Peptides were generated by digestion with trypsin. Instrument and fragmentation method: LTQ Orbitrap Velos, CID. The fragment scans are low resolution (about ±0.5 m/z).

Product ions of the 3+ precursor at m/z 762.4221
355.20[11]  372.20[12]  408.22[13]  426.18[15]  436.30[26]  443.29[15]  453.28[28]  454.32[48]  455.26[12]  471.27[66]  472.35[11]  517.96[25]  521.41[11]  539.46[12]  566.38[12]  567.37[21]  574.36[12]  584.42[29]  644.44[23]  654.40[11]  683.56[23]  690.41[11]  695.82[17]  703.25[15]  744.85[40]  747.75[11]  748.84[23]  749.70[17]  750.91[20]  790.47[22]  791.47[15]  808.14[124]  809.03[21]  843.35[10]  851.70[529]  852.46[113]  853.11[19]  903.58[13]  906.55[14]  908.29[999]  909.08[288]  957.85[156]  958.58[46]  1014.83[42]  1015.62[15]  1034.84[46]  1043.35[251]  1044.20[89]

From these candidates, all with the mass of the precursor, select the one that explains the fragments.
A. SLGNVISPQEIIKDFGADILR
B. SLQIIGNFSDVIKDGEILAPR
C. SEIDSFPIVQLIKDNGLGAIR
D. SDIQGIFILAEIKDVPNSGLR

A, sequence SLGNVISPQEIIKDFGADILR.

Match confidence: near certain
Peak labels: 453.28 [b(5)-H2O], 471.27 [b(5)], 472.35 [b(5) M+1], 517.96 [y(9)^2+], 567.37 [b(6)-NH3], 584.42 [b(6)], 644.44 [y(6)], 808.14 [y(14)^2+], 851.70 [y(15)^2+], 908.29 [y(16)^2+], 957.85 [y(17)^2+], 1014.83 [y(18)^2+], 1043.35 [y(19)^2+]